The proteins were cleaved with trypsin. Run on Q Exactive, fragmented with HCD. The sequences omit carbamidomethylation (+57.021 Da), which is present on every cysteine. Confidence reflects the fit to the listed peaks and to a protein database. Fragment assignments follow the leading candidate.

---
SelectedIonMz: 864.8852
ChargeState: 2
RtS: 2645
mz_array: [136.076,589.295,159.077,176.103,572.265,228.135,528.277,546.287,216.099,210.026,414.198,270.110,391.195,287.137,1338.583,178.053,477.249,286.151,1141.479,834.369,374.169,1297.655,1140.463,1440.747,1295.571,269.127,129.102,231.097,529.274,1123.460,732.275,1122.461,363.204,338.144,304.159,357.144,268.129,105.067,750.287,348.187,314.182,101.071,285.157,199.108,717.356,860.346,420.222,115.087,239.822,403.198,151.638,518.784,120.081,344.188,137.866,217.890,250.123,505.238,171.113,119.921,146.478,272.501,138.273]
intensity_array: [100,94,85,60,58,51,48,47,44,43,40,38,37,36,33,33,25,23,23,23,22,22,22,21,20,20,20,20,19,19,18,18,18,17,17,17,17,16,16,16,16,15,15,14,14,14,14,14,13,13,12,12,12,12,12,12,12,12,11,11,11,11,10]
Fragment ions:
y1 +R[Deamidated]	176.10
y2 +Q	304.16
y5 +PTS	589.30
y7 +GA	717.36
b3 +GGL	228.14
b4 +Y	391.20
b6 +GG	505.24
b12	1140.46
b14 +PT	1338.58
y1-NH3	159.08
y2-H2O	286.15
y2-NH3	287.14
y3-NH3	374.17
y5-NH3	572.27
y8-NH3	860.35
b9-H2O	834.37
b12-H2O	1122.46
a4	363.20
a6	477.25
int(GL)	171.11
int(PT)	199.11
int(SQ)	216.10
int(PTSQ)	414.20
Q immonium	101.07
Y immonium	136.08
b12-H2O iso1	1123.46
Possible identities:
- GGLYGGPSYCGAPTSQR[Deamidated] - highly likely, 90%
Mass error: -0.9 ppm
Intensity explained: 56%
Bonds covered: 8 of 16
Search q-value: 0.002
Stretches of unproven order: G1-L3, P7-C10, G11-A12, P13-T14